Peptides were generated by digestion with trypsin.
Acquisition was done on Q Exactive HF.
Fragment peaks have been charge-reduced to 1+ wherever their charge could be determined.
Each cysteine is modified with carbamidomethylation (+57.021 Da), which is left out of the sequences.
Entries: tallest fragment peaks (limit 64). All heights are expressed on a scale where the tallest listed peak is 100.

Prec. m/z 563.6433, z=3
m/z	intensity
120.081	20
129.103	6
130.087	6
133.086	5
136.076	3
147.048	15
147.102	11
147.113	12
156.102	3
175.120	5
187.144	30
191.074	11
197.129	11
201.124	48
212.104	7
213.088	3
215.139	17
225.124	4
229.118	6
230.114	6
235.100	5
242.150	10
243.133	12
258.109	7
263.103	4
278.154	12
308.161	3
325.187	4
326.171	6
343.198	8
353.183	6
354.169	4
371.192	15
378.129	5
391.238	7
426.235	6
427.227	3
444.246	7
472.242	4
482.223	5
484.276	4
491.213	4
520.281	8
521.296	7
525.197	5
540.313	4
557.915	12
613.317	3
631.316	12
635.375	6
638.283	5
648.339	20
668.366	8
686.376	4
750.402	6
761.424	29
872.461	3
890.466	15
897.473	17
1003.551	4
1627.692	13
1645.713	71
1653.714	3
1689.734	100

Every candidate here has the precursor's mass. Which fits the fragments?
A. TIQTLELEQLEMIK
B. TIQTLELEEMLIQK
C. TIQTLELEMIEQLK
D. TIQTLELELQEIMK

Chosen: D (TIQTLELELQEIMK). How many b and y ions match? 10 for A, 8 for B, 8 for C and 12 for D.

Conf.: 0.99
Fragment assignments: 129.103: y1-H2O, 130.087: y1-NH3, 147.113: y1, 187.144: a2, 197.129: b2-H2O, 215.139: b2, 278.154: y2, 325.187: b3-H2O, 326.171: b3-NH3, 343.198: b3, 353.183: int ELQ-H2O, 371.192: int ELQ, 391.238: y3, 426.235: b4-H2O, 444.246: b4, 472.242: int QTLE, 484.276: int LELQ, 520.281: y4, 631.316: y5-NH3, 648.339: y5, 668.366: b6-H2O, 686.376: b6, 761.424: y6, 872.461: y7-H2O, 890.466: y7, 1003.551: y8